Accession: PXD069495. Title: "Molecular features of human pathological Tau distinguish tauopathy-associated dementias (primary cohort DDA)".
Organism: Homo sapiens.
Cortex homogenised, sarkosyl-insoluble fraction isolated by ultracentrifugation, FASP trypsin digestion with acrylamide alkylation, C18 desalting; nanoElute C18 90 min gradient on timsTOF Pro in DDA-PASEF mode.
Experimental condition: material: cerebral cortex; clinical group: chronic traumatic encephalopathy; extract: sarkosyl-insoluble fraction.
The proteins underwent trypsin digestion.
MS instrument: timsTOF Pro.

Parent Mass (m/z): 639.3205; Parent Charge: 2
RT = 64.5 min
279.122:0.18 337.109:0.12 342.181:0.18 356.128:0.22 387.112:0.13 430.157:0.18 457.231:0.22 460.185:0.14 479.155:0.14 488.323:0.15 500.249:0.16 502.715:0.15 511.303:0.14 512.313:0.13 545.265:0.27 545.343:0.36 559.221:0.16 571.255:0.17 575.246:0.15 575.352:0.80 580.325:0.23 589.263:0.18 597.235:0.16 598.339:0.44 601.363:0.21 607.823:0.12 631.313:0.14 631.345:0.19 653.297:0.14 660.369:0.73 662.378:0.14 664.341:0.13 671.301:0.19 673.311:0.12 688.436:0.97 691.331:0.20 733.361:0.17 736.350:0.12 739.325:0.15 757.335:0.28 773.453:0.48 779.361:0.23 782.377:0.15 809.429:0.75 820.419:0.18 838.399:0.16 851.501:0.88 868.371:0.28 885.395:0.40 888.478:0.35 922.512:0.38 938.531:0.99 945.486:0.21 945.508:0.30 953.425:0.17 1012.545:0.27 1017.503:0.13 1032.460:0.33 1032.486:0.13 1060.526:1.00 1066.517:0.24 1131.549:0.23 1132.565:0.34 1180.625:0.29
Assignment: IHFISPNIYC[Propionamide] (70%); alternatively anything else (30%)
Precursor neutral mass: 1276.626 Da
Fragment annotation: 356.13 (y2), 511.30 (b4), 580.33 (b5-H2O), 598.34 (b5), 809.43 (b7), 922.51 (b8)